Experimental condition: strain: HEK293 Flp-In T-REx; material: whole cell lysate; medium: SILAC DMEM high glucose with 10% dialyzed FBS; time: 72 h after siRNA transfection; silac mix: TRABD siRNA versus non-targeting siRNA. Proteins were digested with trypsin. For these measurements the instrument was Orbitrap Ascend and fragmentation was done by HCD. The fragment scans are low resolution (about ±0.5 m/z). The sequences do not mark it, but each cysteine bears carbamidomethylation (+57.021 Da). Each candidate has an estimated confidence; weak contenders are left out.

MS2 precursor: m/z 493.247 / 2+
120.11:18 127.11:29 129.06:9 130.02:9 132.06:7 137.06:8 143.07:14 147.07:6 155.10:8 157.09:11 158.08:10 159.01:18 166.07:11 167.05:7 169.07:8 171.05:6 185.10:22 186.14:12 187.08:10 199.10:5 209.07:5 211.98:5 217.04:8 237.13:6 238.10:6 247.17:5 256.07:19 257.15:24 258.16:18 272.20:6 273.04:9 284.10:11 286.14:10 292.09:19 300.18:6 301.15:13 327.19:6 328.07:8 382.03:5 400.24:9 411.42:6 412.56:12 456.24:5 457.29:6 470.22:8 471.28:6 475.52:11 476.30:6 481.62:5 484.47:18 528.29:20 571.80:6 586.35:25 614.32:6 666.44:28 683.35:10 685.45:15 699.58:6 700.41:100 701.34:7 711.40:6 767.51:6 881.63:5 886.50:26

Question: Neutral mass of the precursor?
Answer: 984.479 Da, obtained as 2 × (m/z − 1.00728).

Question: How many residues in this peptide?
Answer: 7 residues long.

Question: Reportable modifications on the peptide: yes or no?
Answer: Yes; a heavy SILAC label on R7.

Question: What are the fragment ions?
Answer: y(1) at 185.10, y(2) at 272.20, y(5) at 700.41, y(6) at 886.50, b(2) at 286.14, y(5)-NH3 at 683.35, y(3) or b(3) at 400.24, y(4) or b(4) at 586.35, prec-H2O++ at 484.47, imm(W) at 159.01, y(5) M+1 at 701.34

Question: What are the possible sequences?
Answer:
#1 VWNWQSR(+10) [almost certain, 99%]

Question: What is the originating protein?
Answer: Coatomer subunit alpha (COPA, P53621), residues 119 to 125.